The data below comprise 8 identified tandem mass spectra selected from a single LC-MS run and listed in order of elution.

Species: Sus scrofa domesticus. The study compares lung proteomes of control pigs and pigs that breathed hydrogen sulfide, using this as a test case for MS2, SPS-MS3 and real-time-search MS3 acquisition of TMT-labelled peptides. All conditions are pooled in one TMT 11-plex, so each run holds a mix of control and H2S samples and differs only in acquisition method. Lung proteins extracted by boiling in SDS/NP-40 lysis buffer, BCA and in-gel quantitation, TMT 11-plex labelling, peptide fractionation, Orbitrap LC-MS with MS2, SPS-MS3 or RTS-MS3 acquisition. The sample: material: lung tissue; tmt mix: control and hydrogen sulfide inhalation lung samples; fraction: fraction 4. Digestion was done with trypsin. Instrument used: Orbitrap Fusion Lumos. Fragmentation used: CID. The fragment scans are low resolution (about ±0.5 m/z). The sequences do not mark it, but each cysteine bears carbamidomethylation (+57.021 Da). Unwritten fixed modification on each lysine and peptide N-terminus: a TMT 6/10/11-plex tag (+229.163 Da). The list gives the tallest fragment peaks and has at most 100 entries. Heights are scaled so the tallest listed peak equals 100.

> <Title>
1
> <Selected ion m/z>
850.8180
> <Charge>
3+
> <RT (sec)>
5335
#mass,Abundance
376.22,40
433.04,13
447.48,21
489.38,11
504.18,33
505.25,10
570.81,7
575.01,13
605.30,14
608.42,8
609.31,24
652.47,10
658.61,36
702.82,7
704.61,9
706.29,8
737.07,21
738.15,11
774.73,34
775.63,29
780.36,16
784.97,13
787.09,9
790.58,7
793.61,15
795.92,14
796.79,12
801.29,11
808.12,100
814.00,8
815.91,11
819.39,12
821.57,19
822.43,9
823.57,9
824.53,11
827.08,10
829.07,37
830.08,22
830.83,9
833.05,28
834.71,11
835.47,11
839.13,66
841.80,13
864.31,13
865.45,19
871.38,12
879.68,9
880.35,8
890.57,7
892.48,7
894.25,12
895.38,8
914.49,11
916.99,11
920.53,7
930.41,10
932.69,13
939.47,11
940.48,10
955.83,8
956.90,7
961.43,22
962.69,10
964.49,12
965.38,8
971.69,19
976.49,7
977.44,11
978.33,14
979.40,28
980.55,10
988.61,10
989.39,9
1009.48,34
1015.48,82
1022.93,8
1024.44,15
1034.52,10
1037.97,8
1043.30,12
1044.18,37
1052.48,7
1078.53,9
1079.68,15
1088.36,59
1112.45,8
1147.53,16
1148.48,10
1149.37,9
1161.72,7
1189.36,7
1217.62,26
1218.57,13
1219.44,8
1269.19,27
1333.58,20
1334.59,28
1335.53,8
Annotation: {"y1 +K": 376.22, "y3 +GA": 504.18, "y4 +T": 605.30, "y5 +T": 706.29, "y10": 1217.62, "y10++": 609.31, "y12++ +SV": 702.82, "b7": 977.44, "b8 +G": 1034.52, "b9 +I": 1147.53, "b11 +SV": 1333.58, "b14++ +PLI": 829.07, "b15++ +T": 879.68, "b20++": 1088.36, "y11++ or b11-H2O++": 658.61, "y3 isotope": 505.25, "b9 isotope": 1148.48, "y10 isotope": 1218.57}
Hits:
1. VTGEDVFGISVPLITSTTGAK (99%)
PTMs: only the fixed ones | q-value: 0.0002 | Neutral mass: 2549.432 Da

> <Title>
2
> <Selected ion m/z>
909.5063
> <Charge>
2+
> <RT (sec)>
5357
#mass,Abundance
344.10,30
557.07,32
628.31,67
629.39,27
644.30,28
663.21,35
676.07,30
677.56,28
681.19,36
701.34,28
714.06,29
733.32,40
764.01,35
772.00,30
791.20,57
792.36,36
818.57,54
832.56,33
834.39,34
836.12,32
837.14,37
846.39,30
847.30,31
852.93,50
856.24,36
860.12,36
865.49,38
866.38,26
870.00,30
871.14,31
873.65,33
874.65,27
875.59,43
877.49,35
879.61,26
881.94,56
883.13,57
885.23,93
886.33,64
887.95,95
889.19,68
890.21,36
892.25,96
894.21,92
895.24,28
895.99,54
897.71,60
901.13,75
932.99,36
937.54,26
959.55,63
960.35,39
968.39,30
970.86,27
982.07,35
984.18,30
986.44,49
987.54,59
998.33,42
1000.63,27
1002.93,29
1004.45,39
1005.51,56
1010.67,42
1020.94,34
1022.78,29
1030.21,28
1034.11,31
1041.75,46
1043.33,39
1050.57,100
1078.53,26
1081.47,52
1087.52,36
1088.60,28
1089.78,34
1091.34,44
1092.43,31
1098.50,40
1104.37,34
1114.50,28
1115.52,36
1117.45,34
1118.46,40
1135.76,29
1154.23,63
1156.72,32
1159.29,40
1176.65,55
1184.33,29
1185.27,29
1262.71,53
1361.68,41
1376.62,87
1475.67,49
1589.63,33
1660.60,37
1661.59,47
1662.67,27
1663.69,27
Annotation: {"y6": 701.34, "y9 +TAI": 986.44, "y10 +Q": 1114.50, "b1 +N": 344.10, "b5": 832.56, "b7 +TA": 1004.45}
Hits:
1. NVNFQTAINEILGR (90%)
PTMs: only the fixed ones | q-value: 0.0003 | Neutral mass: 1816.998 Da

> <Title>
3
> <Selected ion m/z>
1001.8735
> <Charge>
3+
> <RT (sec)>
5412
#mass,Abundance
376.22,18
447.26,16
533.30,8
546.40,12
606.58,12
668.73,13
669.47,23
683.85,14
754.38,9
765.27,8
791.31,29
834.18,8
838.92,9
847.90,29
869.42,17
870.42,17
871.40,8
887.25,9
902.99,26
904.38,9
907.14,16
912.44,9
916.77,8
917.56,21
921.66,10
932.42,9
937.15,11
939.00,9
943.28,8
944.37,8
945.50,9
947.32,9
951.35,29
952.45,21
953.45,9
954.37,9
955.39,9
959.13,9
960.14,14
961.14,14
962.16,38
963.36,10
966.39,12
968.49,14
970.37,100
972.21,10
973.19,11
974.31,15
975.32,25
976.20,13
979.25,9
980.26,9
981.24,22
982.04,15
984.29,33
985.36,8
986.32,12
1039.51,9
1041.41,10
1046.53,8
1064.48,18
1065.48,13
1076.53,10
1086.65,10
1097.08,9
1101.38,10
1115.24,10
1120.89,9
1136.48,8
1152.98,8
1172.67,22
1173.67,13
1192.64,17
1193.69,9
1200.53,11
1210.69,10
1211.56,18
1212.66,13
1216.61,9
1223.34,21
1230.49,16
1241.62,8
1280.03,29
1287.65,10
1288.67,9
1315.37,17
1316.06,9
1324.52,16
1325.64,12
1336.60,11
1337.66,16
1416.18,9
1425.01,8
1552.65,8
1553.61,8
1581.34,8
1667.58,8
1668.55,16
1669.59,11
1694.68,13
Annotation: {"y1 +K": 376.22, "y2 +A": 447.26, "y3 +V": 546.40, "y5 +AH": 754.38, "y6 +D": 869.42, "y7 +V": 968.49, "y8 +A": 1039.51, "y11 +PLS": 1336.60, "y16++": 970.37, "b5": 765.27, "b7 +AD": 951.35, "b8 +I": 1064.48, "b9 +F": 1211.56, "b8-H2O": 1046.53, "b7 isotope": 952.45, "b8 isotope": 1065.48, "b9 isotope": 1212.66}
Hits:
1. AVYSDADIFLLDDPLSAVDAHVAK (99%)
PTMs: only the fixed ones | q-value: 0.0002 | Neutral mass: 3002.599 Da

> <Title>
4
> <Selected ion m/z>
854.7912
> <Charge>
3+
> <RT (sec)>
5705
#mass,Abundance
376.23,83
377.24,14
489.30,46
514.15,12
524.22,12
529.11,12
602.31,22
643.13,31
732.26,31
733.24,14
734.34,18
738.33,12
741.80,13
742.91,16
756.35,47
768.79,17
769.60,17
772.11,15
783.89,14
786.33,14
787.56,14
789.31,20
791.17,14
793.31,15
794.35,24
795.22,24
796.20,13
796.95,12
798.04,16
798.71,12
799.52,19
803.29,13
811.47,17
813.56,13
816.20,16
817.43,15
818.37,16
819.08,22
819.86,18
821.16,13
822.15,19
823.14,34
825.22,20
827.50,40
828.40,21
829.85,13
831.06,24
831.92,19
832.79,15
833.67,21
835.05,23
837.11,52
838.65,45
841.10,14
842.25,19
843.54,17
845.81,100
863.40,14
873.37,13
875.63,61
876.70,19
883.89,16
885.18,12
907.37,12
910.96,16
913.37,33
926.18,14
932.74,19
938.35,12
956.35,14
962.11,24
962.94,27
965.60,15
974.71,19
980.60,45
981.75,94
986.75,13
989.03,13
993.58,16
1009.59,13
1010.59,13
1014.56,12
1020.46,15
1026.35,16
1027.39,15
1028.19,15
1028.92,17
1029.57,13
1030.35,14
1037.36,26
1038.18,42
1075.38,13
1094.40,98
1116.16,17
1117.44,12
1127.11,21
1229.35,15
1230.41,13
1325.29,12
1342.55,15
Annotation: {"y1 +K": 376.23, "y2 +L": 489.30, "y3 +L": 602.31, "y5 +NM[Oxidation]": 863.40, "y6 +Y": 1026.35, "b4": 732.26, "b16++": 1094.40, "b5-H2O": 827.50, "b15++ or y15++": 1037.36, "b4 isotope": 733.24, "b5-H2O isotope": 828.40}
Hits:
1. FLELLPNDSDYYNM[Oxidation]LLK (99%)
PTMs: oxidation on M14 | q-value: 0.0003 | Source protein: AP complex subunit beta (AP2B1, A0A8D1RIH7) | Neutral mass: 2561.352 Da

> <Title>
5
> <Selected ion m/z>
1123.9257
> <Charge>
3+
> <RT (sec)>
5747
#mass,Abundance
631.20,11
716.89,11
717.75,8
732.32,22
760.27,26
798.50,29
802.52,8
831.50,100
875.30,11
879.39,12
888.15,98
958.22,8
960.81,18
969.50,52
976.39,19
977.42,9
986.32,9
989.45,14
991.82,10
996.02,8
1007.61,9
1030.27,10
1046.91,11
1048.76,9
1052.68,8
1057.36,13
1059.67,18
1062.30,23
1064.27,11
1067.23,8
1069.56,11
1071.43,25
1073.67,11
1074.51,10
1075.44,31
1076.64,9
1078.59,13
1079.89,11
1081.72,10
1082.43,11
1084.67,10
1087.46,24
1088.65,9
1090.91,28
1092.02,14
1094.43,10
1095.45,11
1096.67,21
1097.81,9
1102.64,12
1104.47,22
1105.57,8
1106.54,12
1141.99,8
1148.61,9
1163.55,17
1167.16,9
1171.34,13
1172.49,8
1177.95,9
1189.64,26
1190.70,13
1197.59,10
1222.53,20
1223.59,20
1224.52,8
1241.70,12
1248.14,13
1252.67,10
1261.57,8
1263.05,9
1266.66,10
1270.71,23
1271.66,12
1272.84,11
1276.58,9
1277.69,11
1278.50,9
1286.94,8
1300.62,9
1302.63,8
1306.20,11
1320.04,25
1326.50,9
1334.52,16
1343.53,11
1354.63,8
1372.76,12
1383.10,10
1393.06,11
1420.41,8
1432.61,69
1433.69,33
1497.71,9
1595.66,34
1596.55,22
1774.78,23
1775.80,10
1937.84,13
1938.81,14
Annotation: {"y5": 760.27, "y6 +D": 875.30, "y7 +T": 976.39, "y8 +V": 1075.44, "y9 +F": 1222.53, "y11 +PI": 1432.61, "y11++": 716.89, "y12 +Y": 1595.66, "y18++": 1090.91, "y21++ +TSL": 1241.70, "b7": 989.45, "b10 +SLS": 1276.58, "b14++": 831.50, "b15 +I": 1774.78, "b15++": 888.15, "b16 +Y": 1937.84, "b16++": 969.50, "b20++": 1197.59, "b21++ +T": 1248.14, "b24++ +DGP": 1383.10, "b26++ +DD": 1497.71, "y7 isotope": 977.42, "y11 isotope": 1433.69, "y12 isotope": 1596.55, "b15 isotope": 1775.80, "b16 isotope": 1938.81}
Hits:
1. TWQTAATSLSASNLIYPIFVTDGPDDK (90%)
PTMs: only the fixed ones | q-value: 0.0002 | Neutral mass: 3368.755 Da

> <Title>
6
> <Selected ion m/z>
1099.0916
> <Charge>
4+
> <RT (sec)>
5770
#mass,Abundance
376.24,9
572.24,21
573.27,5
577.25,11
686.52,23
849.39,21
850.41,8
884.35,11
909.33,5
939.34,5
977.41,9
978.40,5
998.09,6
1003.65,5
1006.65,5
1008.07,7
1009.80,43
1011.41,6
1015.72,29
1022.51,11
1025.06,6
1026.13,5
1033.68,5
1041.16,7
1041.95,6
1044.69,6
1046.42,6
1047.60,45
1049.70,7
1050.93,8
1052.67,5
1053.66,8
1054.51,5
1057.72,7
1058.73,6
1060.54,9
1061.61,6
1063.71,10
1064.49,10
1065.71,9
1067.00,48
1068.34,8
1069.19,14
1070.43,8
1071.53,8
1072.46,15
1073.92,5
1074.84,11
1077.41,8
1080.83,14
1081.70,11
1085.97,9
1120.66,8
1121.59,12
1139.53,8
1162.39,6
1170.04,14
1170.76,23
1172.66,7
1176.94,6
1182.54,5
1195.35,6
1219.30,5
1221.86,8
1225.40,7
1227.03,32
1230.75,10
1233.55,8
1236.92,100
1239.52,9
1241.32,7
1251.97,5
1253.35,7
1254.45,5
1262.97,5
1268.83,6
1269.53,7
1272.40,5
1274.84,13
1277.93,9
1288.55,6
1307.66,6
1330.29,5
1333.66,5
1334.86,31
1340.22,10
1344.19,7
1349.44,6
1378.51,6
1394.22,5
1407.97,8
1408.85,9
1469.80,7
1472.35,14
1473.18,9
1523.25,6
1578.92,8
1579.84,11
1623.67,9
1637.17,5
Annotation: {"y1 +K": 376.24, "y3 +PV": 572.24, "y4 +N": 686.52, "y5 +Y": 849.39, "y6 +Q": 977.41, "y7 +S": 1064.49, "y8 +G": 1121.59, "y12": 1578.92, "y21++": 1288.55, "b3 +SFL": 577.25, "b6 +PPL": 884.35, "b17++": 1006.65, "b19++ +EV": 1120.66, "b20++ +V": 1170.04, "b21++ +L": 1227.03, "b23++ +TD": 1334.86, "b25++ +FQ": 1472.35, "b27++ +TL": 1579.84, "y7-H2O": 1046.42, "y26+++ or y7-NH3": 1047.60, "y3 isotope": 573.27, "y5 isotope": 850.41, "y6 isotope": 978.40}
Hits:
1. SFLPPLPSSVQNLAHPPEVVLTDFQTLDGSQYNPVK (99%)
PTMs: only the fixed ones | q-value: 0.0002 | Neutral mass: 4392.337 Da

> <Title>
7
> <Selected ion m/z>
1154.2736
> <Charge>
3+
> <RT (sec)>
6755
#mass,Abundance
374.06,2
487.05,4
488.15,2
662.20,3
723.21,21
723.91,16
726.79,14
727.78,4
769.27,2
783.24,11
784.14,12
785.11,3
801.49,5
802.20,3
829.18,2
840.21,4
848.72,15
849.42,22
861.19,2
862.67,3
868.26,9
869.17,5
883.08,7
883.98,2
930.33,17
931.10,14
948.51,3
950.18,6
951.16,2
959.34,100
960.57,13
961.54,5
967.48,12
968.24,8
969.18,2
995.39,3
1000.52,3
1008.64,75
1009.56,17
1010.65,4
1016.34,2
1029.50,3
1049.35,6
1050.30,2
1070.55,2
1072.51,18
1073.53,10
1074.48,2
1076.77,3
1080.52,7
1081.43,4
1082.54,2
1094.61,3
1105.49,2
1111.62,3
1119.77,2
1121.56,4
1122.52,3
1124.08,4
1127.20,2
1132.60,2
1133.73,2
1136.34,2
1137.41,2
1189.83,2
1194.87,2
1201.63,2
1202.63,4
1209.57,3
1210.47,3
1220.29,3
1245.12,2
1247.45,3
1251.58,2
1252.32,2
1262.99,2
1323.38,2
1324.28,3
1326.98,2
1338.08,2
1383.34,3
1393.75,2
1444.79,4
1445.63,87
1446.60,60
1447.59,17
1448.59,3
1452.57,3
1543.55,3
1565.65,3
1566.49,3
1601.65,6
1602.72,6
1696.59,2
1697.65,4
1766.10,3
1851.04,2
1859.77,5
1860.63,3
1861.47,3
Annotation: {"y7": 959.34, "y8 +L": 1072.51, "y9 +E": 1201.63, "y11 +PF": 1445.63, "y11++": 723.21, "y13++ +GV": 801.49, "y14++ +Y": 883.08, "y15++ +M": 948.51, "y20++": 1247.45, "y24++": 1444.79, "b5": 769.27, "b6 +V": 868.26, "b7 +V": 967.48, "b8 +L": 1080.52, "b9 +E": 1209.57, "b11 +NE": 1452.57, "b11++": 726.79, "b12 +L": 1565.65, "b12++": 783.24, "b13++ +M": 849.42, "b14 +Y": 1859.77, "b14++": 930.33, "b16++ +GV": 1008.64, "b20++": 1251.58, "b6 isotope": 869.17, "y8 isotope": 1073.53, "b8 isotope": 1081.43, "y11 isotope": 1446.60, "b12 isotope": 1566.49, "b14 isotope": 1860.63}
Hits:
1. DNNPVVVLENELMYGVPFELPAEAQSK (99%)
PTMs: only the fixed ones | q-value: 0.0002 | Source protein: Pyruvate dehydrogenase E1 component subunit beta (PDHB, A0A8D1B2N4) | Neutral mass: 3459.799 Da

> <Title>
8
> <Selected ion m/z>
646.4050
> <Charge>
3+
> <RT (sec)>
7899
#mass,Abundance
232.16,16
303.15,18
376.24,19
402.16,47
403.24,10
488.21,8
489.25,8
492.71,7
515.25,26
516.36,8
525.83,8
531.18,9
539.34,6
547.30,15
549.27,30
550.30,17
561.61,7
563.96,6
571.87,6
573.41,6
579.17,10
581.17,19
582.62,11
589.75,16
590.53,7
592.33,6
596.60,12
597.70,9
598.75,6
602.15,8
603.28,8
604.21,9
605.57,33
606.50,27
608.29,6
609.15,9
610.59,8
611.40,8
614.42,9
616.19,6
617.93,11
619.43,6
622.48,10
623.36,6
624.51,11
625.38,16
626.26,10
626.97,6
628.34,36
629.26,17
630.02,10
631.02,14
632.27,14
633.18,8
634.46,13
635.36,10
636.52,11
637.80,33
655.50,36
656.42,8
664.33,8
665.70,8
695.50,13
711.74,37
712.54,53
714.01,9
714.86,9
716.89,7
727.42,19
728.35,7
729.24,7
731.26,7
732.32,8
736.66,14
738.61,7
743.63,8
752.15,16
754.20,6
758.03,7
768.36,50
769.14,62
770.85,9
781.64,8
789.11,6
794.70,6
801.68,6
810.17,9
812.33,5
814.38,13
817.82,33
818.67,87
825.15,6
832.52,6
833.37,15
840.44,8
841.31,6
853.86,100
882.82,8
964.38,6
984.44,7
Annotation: {"y2 +GR": 232.16, "y3 +A": 303.15, "y4 +V": 402.16, "y5 +L": 515.25, "y6 +L": 628.34, "y7 +V": 727.42, "y8 +L": 840.44, "b7": 984.44, "b8++ +I": 549.27, "b9++ +L": 605.57, "b10++ +V": 655.50, "b11++ +L": 711.74, "b12++ +L": 768.36, "b13++ +V": 817.82, "b14++ +A": 853.86, "y4 isotope": 403.24, "y5 isotope": 516.36, "y6 isotope": 629.26, "y7 isotope": 728.35, "y8 isotope": 841.31}
Hits:
1. IEDGVLQILVLLVAGR (90%)
PTMs: only the fixed ones | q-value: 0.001 | Neutral mass: 1936.193 Da